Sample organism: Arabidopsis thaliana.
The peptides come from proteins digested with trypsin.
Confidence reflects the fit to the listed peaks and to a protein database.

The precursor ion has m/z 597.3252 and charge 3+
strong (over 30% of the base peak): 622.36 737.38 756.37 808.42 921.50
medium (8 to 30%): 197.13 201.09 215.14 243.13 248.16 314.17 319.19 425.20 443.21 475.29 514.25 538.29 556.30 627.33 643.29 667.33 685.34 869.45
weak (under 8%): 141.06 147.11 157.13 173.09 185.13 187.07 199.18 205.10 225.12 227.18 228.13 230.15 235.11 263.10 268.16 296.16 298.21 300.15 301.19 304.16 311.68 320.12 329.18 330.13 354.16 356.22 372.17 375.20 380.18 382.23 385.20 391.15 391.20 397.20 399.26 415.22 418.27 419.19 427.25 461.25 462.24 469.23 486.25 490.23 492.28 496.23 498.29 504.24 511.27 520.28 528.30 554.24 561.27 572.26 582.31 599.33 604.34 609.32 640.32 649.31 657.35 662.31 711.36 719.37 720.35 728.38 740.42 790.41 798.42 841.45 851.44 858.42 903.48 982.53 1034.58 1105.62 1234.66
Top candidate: ELAELEALLADFGVATK
ID confidence: 99%
Molecular formula: C81H132N18O27
Error: +1.6 ppm
Bonds covered: 15 of 16
Neutral mass: 1788.954 Da
Order taken from the database: E1-L2
Labelled peaks:
147.11  y1
157.13  int LA-CO
173.09  int AT
185.13  int LA
187.07  int AD
199.18  int LL-CO
201.09  int AE
205.10  int FG
215.14  a2
225.12  b2-H2O
227.18  int LL
228.13  int GVA
230.15  y2-H2O
235.11  int DF-CO
243.13  b2
248.16  y2
263.10  int DF
296.16  b3-H2O
298.21  int ALL
300.15  int LAD
301.19  y3-H2O
304.16  int FGV
311.68  y6++
314.17  b3
319.19  y3
320.12  int DFG
329.18  int GVAT
354.16  int ELE-H2O
372.17  int ELE
375.20  int FGVA
415.22  a4
418.27  y4
419.19  int DFGV
425.20  b4-H2O
427.25  int LAEL
443.21  b4
461.25  y9++
475.29  y5
528.30  a5
538.29  b5-H2O
556.30  b5
604.34  y6-H2O
609.32  y12-NH3++
622.36  y6
657.35  a6
667.33  b6-H2O
685.34  b6
719.37  y7-H2O
720.35  y7-NH3
728.38  a7
737.38  y7
756.37  b7
808.42  y8
851.44  b8-H2O
869.45  b8
903.48  y9-H2O
921.50  y9
982.53  b9
1034.58  y10
1105.62  y11
1234.66  y12